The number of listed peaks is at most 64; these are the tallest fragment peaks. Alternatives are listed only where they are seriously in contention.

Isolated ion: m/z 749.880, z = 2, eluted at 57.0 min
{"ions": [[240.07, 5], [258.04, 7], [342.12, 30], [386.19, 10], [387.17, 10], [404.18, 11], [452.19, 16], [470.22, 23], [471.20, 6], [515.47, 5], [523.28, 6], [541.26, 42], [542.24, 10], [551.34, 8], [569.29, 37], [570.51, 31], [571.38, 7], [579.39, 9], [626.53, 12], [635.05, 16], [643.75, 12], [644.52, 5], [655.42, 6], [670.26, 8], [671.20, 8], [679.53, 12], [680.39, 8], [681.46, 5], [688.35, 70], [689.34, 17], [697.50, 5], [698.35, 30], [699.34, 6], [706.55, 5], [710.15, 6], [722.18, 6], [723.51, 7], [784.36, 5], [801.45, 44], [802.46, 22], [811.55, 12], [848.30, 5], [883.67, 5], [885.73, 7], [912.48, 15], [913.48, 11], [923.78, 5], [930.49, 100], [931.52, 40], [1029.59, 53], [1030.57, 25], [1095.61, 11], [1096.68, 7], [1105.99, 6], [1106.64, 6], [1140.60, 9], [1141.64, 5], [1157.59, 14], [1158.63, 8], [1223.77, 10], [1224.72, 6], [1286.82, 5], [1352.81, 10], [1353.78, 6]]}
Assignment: [+27.9949]-IAEQVEIFHQEK (fairly confident)
PTMs: formylation on the N-terminus; Monoisotopic mass: 1497.7464 Da; Backbone bonds with an ion: 9 of 11; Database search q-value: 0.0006; Precursor neutral mass: 1497.745 Da
Explained peaks:
b3	342.12
y3-H2O	386.19
y3-NH3	387.17
y3	404.18
b4-H2O	452.19
b4	470.22
b4 iso1	471.20
y8^2	515.47
y4-H2O	523.28
y4	541.26
y4 iso1	542.24
b5-H2O	551.34
b5	569.29
y9^2	579.39
y10-H2O^2	635.05
y10^2	643.75
y11^2	679.53
y5	688.35
y5 iso1	689.34
b6	698.35
b6 iso1	699.34
y6-NH3	784.36
y6	801.45
y6 iso1	802.46
b7	811.55
y7-H2O	912.48
y7	930.49
y7 iso1	931.52
y8	1029.59
y8 iso1	1030.57
b9	1095.61
b9 iso1	1096.68
y9-NH3	1140.60
y9-NH3 iso1	1141.64
y9	1157.59
y9 iso1	1158.63

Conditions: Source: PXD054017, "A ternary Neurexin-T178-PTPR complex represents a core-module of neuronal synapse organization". The study's record names Mus musculus and Rattus norvegicus. The sample: material: brain membrane fraction; treatment: affinity purification with anti-RTN4R; method: Orbitrap Elite, CID top10. Cleavage enzyme: trypsin. Fragments were measured at unit resolution, so match them within 0.5 m/z.